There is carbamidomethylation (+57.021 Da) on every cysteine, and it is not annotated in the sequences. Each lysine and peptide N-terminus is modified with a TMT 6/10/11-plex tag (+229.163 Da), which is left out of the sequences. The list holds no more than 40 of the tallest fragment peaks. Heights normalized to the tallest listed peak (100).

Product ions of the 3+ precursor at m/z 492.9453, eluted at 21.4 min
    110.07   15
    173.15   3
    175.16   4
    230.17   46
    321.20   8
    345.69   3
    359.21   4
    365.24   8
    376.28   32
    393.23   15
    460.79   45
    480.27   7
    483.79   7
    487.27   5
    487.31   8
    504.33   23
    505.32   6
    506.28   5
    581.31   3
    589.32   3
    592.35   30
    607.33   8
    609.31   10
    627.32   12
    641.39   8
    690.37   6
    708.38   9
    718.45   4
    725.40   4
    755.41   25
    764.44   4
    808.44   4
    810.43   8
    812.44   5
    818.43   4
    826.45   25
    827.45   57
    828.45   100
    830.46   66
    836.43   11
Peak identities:
376.28,y1 +K
504.33,y2 +Q
641.39,y3 +H
321.20,y3++
359.21,b1 +E
506.28,b2 +F
607.33,b3 +T
708.38,b4 +T
836.43,b5 +Q
487.31,y2-NH3
589.32,b3-H2O
690.37,b4-H2O
818.43,b5-H2O
808.44,a5
487.27,precursor-NH3+++
110.07,imm H
230.17,whole tag
Interpretation: EFTTQHQK, very high, 99%
Molecular formula: C60[13C]8H107N15[15N]2O19
Mass error: +0.2 ppm
Intensity explained: 31%
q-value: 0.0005
Protein match: LIM zinc-binding domain-containing protein (LIMA1, A0ABI8ABU0)
Species: Felis catus
Neutral mass: 1475.814 Da

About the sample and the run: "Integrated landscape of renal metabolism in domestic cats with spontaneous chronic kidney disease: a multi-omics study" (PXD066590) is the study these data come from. Sample species: Felis catus. Experimental condition: material: kidney medulla. Proteins were cut into peptides with trypsin. Instrument of acquisition: Orbitrap Fusion Lumos.